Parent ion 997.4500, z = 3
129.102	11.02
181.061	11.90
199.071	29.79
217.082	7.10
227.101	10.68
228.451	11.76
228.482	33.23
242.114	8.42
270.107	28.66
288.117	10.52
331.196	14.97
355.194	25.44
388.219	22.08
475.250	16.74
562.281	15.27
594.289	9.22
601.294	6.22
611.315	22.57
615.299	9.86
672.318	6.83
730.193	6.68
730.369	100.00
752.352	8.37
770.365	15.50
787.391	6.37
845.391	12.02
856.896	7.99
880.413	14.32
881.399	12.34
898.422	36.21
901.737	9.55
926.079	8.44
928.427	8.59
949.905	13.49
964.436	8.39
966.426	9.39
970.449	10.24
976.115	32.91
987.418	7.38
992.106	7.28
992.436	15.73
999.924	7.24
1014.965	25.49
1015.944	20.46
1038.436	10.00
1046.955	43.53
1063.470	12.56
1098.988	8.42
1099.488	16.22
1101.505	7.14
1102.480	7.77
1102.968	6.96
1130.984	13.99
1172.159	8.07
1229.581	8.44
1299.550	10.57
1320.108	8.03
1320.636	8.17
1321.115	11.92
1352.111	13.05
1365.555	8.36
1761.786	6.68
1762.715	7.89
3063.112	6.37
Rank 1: (ac)-SSAPEKQQPPHGGGGGGGGGGGAAM(ox)DPASSGPSK
Match confidence: 0.90
PTMs: acetylation on the N-terminus and oxidation on M25
Formula: C120H188N40O48S
Share of listed intensity explained: 68%
Cleavages seen: 15 of 33
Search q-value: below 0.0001
Source protein: Forkhead box protein F1 (FOXF1, Q12946)
Location: 2-35
Measured neutral mass: 2989.328 Da
Residues whose order the peaks leave open: S1-S2, P4-Q7, G14-A23, P27-A28, P32-K34
Fragment ions:
129.102	11.02 (y1-H2O)
181.061	11.90 (?)
199.071	29.79 (b2-H2O)
217.082	7.10 (b2)
227.101	10.68 (internal PE)
228.451	11.76 (?)
228.482	33.23 (?)
242.114	8.42 (internal SGP)
270.107	28.66 (b3-H2O)
288.117	10.52 (b3)
331.196	14.97 (y3)
355.194	25.44 (internal PEK)
388.219	22.08 (y4)
475.250	16.74 (y5)
562.281	15.27 (y6)
594.289	9.22 (?)
601.294	6.22 (?)
611.315	22.57 (internal PEKQQ)
615.299	9.86 (b11(2+))
672.318	6.83 (b13(2+))
730.193	6.68 (?)
730.369	100.00 (y8)
752.352	8.37 (b7-H2O)
770.365	15.50 (b7)
787.391	6.37 (?)
845.391	12.02 (y9)
856.896	7.99 (?)
880.413	14.32 (b8-H2O)
881.399	12.34 (b8-NH3)
898.422	36.21 (b8)
901.737	9.55 (y31(3+))
926.079	8.44 (?)
928.427	8.59 (?)
949.905	13.49 (y24(2+))
964.436	8.39 (b23(2+))
966.426	9.39 (?)
970.449	10.24 (?)
976.115	32.91 (prec-CH4SO(3+))
987.418	7.38 (?)
992.106	7.28 (?)
992.436	15.73 (y10)
999.924	7.24 (?)
1014.965	25.49 (?)
1015.944	20.46 (?)
1038.436	10.00 (y26-NH3(2+))
1046.955	43.53 (y26(2+))
1063.470	12.56 (y11)
1098.988	8.42 (?)
1099.488	16.22 (?)
1101.505	7.14 (?)
1102.480	7.77 (y27-NH3(2+))
1102.968	6.96 (?)
1130.984	13.99 (b26(2+))
1172.159	8.07 (?)
1229.581	8.44 (b11)
1299.550	10.57 (?)
1320.108	8.03 (y31-CH4SO(2+))
1320.636	8.17 (?)
1321.115	11.92 (?)
1352.111	13.05 (y31(2+))
1365.555	8.36 (?)
1761.786	6.68 (?)
1762.715	7.89 (?)
3063.112	6.37 (?)

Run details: The sample was obtained from Homo sapiens. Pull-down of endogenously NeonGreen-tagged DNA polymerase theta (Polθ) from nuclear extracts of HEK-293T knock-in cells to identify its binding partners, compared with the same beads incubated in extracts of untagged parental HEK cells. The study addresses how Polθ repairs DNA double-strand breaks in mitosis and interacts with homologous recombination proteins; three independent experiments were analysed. Recorded for this sample: strain: HEK-293T; material: nuclear extract; extract: mNeonGreen-Trap immunoprecipitation. For digestion, trypsin was used. Setup: Orbitrap Exploris 480, HCD.